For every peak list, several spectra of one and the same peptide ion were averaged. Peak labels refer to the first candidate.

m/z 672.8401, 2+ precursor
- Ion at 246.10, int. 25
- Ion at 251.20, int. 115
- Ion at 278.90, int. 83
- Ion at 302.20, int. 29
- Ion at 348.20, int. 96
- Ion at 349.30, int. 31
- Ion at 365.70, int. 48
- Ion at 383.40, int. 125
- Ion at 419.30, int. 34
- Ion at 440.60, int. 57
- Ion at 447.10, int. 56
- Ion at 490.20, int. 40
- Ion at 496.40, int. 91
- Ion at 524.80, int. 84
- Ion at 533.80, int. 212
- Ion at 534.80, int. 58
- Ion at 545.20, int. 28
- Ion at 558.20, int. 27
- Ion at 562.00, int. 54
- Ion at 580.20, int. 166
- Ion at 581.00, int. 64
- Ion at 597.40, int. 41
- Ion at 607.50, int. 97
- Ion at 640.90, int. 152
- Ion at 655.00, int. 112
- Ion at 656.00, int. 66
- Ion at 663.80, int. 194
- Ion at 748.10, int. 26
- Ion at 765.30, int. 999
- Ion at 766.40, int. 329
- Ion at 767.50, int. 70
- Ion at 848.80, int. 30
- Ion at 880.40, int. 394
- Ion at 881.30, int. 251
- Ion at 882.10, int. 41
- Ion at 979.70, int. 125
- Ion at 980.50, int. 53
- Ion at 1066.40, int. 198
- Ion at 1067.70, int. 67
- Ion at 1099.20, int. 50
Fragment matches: y2 = 246.10, y4 = 496.40, y5 = 597.40, y7 = 765.30, y7²⁺ = 383.40, y8 = 880.40, y8²⁺ = 440.60, y9 = 979.70, y9²⁺ = 490.20, y10 = 1066.40, y10²⁺ = 533.80, y11²⁺ = 607.50, b2 = 278.90, b5 = 580.20, b7 = 748.10, y10-H2O²⁺ = 524.80, b3-H2O = 348.20, b4-H2O = 447.10, b5-H2O = 562.00, a2 = 251.20, precursor-H2O²⁺ = 663.80, y7 M+1 = 766.40, y8 M+1 = 881.30
First choice: MFSVDPATHLAR (firm)
PTMs: none
Chemical formula: C59H93N17O17S
Calculated mass: 1343.6656 Da
Matched intensity: 80%
Species: Escherichia coli

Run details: Sample origin: Escherichia coli. Note that fragmentation was by CID. Low-resolution MS/MS; allow 0.5 m/z on fragment masses.